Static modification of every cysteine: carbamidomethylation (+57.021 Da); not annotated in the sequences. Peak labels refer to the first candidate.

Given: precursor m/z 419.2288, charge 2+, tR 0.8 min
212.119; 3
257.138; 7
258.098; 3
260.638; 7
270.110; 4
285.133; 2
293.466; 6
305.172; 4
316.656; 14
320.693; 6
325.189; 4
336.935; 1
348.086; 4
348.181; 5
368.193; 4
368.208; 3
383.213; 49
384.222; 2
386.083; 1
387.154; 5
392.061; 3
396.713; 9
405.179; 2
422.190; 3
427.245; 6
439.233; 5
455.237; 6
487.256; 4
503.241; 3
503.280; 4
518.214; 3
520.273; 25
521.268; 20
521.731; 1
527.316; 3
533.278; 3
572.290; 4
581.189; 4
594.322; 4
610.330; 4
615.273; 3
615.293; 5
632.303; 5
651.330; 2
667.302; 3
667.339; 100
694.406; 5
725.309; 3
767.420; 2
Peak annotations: 257.138 (int FH-CO); 260.638 (y(4)++); 285.133 (int FH); 383.213 (y(3)+); 422.190 (int FHH); 427.245 (a(4)+); 455.237 (b(4)+); 503.241 (y(4)-NH3+); 520.273 (y(4)+); 667.339 (y(5)+)
Best candidate: AVFHHAR
Match probability: 85%
Chemical formula: C38H56N14O8
Monoisotopic mass: 836.4406 Da
Mass error: +3.0 ppm
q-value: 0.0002
From protein: 6-phosphogluconolactonase (pgl, Q578Q8)
Protein positions: 217-223
Taxon: Brucella abortus
Residues the ladder does not order: A1-V2, H5-R7

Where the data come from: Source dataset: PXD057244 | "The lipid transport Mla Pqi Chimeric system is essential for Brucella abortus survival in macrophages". Organism: Brucella abortus. The study characterises Mpc, a lipid transport complex with homology to the Mla and Pqi systems, in Brucella abortus, looking at its roles in envelope stress tolerance, macrophage survival and outer membrane vesicle lipid composition. This proteomics dataset is a Strep-tag pull-down of MpcA from a strain carrying chromosomal MpcA-StrepTag, used to identify its interaction partners. The sample: material: cell lysate; extract: Strep-tag affinity pull-down of MpcA (MagStrep XT beads). The digestion used trypsin. Spectra from timsTOF Pro.